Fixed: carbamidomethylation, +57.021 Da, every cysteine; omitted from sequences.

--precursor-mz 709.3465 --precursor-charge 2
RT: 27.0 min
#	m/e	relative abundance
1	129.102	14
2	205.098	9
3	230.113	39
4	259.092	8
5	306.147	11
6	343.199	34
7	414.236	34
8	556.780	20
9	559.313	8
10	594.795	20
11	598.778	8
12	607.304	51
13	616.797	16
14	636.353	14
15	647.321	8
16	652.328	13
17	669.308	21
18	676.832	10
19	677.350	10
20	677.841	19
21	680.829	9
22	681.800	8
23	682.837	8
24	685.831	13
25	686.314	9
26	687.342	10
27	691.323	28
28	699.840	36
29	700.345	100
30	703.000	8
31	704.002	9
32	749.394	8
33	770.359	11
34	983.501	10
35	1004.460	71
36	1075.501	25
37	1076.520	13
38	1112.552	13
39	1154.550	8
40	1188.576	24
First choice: TQLAPHTPHETW
Certainty: secure, 99%
PTMs: none
Formula: C64H92N18O19
Calculated monoisotopic mass: 1416.6786 Da
Intensity explained: 63%
Backbone bonds with an ion: 8 of 11
Observed mass: 1416.678 Da
Stretches of unproven order: T1-Q2, P5-H6, P8-H9
Fragment assignments: y1 at 205.098, b2 at 230.113, y2 at 306.147, b3 at 343.199, b4 at 414.236, b10 2+ at 556.780, y10 2+ at 594.795, b11 2+ at 607.304, y5 at 669.308, precursor-H2O 2+ at 700.345, b7 at 749.394, y6 at 770.359, b9 at 983.501, y8 at 1004.460, y9 at 1075.501, b10 at 1112.552, y10 at 1188.576

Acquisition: Acquired with HCD fragmentation. Source: synthetic peptides.